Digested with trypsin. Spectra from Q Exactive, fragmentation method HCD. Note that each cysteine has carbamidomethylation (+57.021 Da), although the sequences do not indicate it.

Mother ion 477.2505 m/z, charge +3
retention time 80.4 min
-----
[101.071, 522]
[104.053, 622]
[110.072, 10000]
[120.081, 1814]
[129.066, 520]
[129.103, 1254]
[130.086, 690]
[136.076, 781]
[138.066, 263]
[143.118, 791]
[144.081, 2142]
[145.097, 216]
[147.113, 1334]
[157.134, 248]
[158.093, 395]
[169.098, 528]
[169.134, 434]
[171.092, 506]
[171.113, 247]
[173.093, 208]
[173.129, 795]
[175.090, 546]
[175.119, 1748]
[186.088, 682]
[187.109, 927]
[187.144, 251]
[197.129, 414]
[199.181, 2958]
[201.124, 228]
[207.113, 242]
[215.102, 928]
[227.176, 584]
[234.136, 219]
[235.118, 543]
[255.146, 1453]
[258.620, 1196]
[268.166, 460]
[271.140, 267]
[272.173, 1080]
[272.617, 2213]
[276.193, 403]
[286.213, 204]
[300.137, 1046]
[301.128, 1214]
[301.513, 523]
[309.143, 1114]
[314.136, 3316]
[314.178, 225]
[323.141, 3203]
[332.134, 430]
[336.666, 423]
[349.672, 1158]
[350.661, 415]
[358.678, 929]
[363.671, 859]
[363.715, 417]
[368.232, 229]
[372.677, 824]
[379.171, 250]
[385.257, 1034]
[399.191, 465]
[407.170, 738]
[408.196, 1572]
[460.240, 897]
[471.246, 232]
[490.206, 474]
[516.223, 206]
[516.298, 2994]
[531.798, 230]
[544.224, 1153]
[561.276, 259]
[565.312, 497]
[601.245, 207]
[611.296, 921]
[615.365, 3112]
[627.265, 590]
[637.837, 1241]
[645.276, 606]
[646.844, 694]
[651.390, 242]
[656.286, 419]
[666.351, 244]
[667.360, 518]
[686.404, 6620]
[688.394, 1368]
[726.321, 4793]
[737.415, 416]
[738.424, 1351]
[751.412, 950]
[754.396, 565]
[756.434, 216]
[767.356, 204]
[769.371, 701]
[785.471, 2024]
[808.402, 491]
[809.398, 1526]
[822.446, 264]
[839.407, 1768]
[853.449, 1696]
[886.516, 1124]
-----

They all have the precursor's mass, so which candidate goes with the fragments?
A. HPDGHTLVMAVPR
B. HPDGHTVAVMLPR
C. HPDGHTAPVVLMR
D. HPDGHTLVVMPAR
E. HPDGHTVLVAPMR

Chosen: B (HPDGHTVAVMLPR). Looking at matched b and y ions, we get 11 for A, 17 for B, 10 for C, 10 for D and 12 for E.

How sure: 99%
Explained peaks: y1 +R (175.119), y2 +P (272.173), y3 +L (385.257), y4 +M (516.298), y5 +V (615.365), y6 +A (686.404), y7 +V (785.471), y8 +T (886.516), y12^2 (646.844), b2 +HP (235.118), b4 +DG (407.170), b5 +H (544.224), b5^2 (272.617), b6 +T (645.276), b6^2 (323.141), b7^2 +V (372.677), b8^2 +A (408.196), y1-NH3 (158.093), y2-NH3 (255.146), y3-NH3 (368.232), y10-H2O^2 (531.798), y12-H2O^2 (637.837), b3-H2O (332.134), b6-H2O (627.265), b6-H2O^2 (314.136), b7-H2O^2 (363.671), b8-H2O^2 (399.191), a4 (379.171), parent-H2O^3 (471.246), internal VA-CO (143.118), internal VA (171.113), internal TV-CO (173.129), internal TV (201.124), imm(M) (104.053), imm(H) (110.072)